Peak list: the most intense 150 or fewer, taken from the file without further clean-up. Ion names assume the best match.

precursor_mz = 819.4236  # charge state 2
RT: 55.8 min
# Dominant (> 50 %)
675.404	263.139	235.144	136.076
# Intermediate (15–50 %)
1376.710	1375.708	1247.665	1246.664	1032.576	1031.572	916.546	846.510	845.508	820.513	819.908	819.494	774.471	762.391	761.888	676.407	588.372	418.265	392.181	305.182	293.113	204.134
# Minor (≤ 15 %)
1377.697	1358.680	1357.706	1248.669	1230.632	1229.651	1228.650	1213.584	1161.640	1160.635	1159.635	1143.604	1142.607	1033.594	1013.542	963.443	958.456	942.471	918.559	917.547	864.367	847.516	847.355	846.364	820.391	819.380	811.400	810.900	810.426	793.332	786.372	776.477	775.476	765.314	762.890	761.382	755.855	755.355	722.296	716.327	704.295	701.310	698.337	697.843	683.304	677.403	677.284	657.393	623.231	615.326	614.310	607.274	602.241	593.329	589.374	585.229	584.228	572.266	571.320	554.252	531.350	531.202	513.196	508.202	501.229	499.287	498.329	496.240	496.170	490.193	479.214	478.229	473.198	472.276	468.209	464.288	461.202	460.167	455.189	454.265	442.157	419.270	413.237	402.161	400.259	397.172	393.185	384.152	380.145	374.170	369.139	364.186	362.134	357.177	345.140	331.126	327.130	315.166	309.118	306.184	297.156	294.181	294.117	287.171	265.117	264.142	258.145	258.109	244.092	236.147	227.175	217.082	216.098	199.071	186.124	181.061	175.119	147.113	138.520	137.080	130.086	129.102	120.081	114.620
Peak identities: y1-H2O+ (129.10), y1-NH3+ (130.09), imm. Y (136.08), imm. Y M+1 (137.08), y1+ (147.11), y2-H2O+ (186.12), int(ES-H2O) (199.07), y2+ (204.13), int(SQ) (216.10), int(ES) (217.08), int(IL) (227.18), a2+ (235.14), a2+ M+1 (236.15), int(QD) (244.09), int(DAA) (258.11), int(AVS) (258.15), b2+ (263.14), b2+ M+1 (264.14), int(YE-CO) (265.12), y3-H2O+ (287.17), int(YE) (293.11), int(YE) M+1 (294.12), y3+ (305.18), y3+ M+1 (306.18), int(AVSG) (315.17), int(ESQ-H2O) (327.13), int(SQD) (331.13), int(ESQ) (345.14), int(DAAV) (357.18), int(YES-H2O) (362.13), a3+ (364.19), b3-H2O+ (374.17), int(YES) (380.15), b3+ (392.18), b3+ M+1 (393.19), y4-H2O+ (400.26), int(SQDA) (402.16), y4+ (418.27), y4+ M+1 (419.27), int(ESQD) (460.17), b4-H2O+ (461.20), b4+ (479.21), int(YESQ) (508.20), y5+ (531.35), y6+ (588.37), y6+ M+1 (589.37), b5+ (607.27), y13-NH3++ (615.33), y7-H2O+ (657.39), y7+ (675.40), y7+ M+1 (676.41), b6-H2O+ (704.30), b6+ (722.30), y8+ (774.47), y8+ M+1 (775.48), y8+ M+2 (776.48), b7+ (793.33), y9+ (845.51), b8-H2O+ (846.36), y9+ M+1 (846.51), y9+ M+2 (847.52), b8+ (864.37), y10+ (916.55), y10+ M+1 (917.55), y10+ M+2 (918.56), b9+ (963.44), y11+ (1031.57), y11+ M+1 (1032.58), y12-NH3+ (1142.61), y12-NH3+ M+1 (1143.60), y12+ (1159.64), y12+ M+1 (1160.64), y12+ M+2 (1161.64), y13-H2O+ (1228.65), y13-H2O+ M+1 (1229.65), y13+ (1246.66), y13+ M+1 (1247.67), y13+ M+2 (1248.67), y14-H2O+ (1357.71), y14-NH3+ (1358.68), y14+ (1375.71), y14+ M+1 (1376.71)
Leading candidate: VYESQDAAVSGILTGK
Est. probability: 0.99
Mods: none; Theoretical neutral mass: 1636.8308 Da; Precursor mass error: +1.1 ppm; Bonds covered: 14 of 15; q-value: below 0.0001; Taxon: Paracoccus denitrificans; Observed mass: 1636.833 Da; Stretches of unproven order: V1-Y2

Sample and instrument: The material is from Paracoccus denitrificans SD1. Experimental condition: material: cells. Protease used: trypsin. MS/MS on Orbitrap Exploris 480, fragmentation by HCD.